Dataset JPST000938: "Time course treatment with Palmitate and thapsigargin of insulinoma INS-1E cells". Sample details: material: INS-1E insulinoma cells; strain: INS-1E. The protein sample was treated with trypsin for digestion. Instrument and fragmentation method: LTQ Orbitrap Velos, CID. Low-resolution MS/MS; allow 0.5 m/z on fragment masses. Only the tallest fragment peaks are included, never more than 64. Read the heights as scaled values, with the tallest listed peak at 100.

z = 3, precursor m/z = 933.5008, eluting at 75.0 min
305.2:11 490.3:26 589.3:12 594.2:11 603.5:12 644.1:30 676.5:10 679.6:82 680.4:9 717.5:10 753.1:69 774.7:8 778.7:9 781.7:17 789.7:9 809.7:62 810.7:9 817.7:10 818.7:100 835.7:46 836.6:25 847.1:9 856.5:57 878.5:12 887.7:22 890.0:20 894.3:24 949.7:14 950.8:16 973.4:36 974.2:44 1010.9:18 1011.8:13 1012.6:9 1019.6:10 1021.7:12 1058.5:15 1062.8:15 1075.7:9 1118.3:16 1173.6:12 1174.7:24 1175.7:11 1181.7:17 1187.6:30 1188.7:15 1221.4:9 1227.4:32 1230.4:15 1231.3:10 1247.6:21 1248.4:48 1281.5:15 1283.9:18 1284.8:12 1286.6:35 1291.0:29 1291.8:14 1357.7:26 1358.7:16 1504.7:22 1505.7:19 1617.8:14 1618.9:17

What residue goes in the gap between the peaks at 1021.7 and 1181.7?
That is a gap of 160.0, so it matches cysteine (C) with carbamidomethylation (residue mass 160.0).

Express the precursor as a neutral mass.
2797.481 Da, found by subtracting 1.00728 from the m/z and multiplying the difference by 3.

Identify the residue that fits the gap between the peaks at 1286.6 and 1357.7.
Measured gap 71.1 versus residue mass 71.0: a match to alanine (A).

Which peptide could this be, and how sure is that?
[iTRAQ8plex]-FSDQEFEVAFLC[Carbamidomethyl]SVGK[iTRAQ8plex]LLT (99%)

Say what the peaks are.
b9^2+ = 679.6, b10^2+ = 753.1, b11^2+ = 809.7, y5 = 835.7, b14-18^2+ = 973.4, b8 = 1286.6, b16^2+ = 1227.4, b8^2+ = 644.1, b7 = 1187.6, b9 = 1357.7, y5 M+1 = 836.6, b5-17 = 894.3, b10 = 1504.7, b10 M+1 = 1505.7, b17^2+ = 1283.9, b15^2+ = 1010.9, b11 M+1 = 1618.9, y8 = 1181.7, b9 M+1 = 1358.7, b6 = 1058.5, b7 M+1 = 1188.7, b11 = 1617.8, y7 = 1021.7

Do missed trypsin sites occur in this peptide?
1, after K16.

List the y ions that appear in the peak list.
y5, y7 and y8.

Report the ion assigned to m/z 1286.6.
The signal at m/z 1286.6 corresponds to b8, namely the first 8 residues (FSDQEFEV), charge 1+.